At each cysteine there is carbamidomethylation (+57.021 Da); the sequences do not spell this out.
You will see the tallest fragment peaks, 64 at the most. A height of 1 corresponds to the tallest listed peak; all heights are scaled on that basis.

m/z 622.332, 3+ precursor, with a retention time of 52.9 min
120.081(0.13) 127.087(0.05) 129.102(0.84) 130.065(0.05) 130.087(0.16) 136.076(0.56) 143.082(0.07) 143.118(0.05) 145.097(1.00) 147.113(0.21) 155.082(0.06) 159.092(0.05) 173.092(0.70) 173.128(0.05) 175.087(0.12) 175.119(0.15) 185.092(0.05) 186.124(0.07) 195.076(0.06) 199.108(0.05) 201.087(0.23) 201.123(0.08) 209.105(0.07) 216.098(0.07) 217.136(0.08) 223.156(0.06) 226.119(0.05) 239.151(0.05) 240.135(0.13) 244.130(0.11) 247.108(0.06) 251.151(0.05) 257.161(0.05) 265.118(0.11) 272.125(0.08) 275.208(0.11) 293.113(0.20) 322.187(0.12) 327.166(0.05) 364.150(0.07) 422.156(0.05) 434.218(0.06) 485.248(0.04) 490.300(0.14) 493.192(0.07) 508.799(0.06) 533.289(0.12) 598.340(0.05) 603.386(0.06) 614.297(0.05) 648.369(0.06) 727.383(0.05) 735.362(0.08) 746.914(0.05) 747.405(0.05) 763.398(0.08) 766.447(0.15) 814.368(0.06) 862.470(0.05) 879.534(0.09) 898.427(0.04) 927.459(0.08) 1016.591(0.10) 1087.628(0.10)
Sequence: TAAEYEIAHIYISQKK (confidence 99%)
Intensity explained: 75%
Cleavages seen: 11 of 15
Protein: Lipoprotein, putative (TDE_2147, Q73KS0)
Location: 80-95
Taxon: Treponema denticola
Neutral mass: 1863.974 Da
Order not shown by the fragments: T1-A2, Y5-I7, S13-Q14
Peak assignments: a2 145.10, y1-H2O 129.10, b2 173.09, Y immonium 136.08, internal-AE 201.09, y1 147.11, internal-EY 293.11, y1-NH3 130.09, y6 766.45, y4 490.30, internal-IAH 322.19, b3 244.13, y2 275.21, internal-EY-CO 265.12, y8 1016.59, y9 1087.63, y7 879.53, internal-AAE 272.13, internal-IS 201.12, internal-AEY 364.15, internal-AEYE 493.19, internal-AH 209.11, internal-SQ 216.10, internal-AA 143.08, y8^2 508.80, y5 603.39, b2-H2O 155.08, internal-HI-CO 223.16, b3-H2O 226.12, internal-IS-CO 173.13, internal-HI 251.15, y12^2 746.91, internal-QK 257.16, internal-EYE 422.16, internal-AHIY 485.25

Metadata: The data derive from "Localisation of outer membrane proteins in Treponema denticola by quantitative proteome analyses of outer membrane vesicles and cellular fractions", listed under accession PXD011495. Sampled organism(s): Treponema denticola ATCC 35405. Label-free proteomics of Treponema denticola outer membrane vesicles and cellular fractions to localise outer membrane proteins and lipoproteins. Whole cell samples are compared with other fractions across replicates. Recorded for this sample: strain: ATCC 35405. Cleaved with trypsin. Recorded with HCD fragmentation (instrument: Q Exactive).